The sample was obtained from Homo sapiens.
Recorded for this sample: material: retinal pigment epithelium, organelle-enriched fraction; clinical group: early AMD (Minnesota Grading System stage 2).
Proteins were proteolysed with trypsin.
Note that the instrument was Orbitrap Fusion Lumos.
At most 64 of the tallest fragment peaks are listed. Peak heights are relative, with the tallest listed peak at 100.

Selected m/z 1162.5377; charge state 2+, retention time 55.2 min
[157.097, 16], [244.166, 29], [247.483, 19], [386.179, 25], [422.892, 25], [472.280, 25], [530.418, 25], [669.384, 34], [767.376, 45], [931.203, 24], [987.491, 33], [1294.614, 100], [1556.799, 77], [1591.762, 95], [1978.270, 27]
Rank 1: SSSPSEGTPTVGSYGC[+57.0215]TPQSLPK, toss-up, 60%; or other, toss-up, 40%
Matched peaks:
244.166	y2
669.384	y6
987.491	y9
1294.614	y12
1591.762	y15
157.097	internal VG